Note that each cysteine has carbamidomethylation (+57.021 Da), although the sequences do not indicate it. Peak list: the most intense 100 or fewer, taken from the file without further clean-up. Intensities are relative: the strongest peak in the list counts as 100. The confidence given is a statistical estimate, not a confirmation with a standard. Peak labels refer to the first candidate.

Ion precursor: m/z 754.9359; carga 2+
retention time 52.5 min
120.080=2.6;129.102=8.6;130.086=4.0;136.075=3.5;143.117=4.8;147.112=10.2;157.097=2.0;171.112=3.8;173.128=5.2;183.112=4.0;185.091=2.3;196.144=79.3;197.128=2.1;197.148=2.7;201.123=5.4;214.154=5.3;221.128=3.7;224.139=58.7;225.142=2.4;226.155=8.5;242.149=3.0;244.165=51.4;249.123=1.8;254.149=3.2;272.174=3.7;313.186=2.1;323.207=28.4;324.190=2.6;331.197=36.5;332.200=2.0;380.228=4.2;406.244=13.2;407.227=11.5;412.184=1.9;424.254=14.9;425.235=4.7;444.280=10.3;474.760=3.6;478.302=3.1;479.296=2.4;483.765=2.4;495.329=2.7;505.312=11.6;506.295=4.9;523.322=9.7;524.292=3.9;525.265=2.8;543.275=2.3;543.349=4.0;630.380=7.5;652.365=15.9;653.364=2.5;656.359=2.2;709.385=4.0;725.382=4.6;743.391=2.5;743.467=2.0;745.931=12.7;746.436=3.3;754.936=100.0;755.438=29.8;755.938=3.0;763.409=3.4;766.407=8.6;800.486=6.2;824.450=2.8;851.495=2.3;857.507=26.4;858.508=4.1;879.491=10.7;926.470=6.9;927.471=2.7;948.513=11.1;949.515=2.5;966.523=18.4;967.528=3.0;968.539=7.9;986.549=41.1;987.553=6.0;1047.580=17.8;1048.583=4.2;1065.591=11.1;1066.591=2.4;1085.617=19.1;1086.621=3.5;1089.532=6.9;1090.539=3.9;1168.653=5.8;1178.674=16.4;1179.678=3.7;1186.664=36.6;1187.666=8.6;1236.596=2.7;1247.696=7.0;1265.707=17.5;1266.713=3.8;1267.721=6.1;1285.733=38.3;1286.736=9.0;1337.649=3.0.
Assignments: no ion series assigned
Proposed sequence: not identified
Precursor neutral mass: 1507.857 Da

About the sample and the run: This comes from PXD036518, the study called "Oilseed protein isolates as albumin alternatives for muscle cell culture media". The proteins had been digested by trypsin. Mass spectrometer Orbitrap Exploris 480, fragmentation HCD.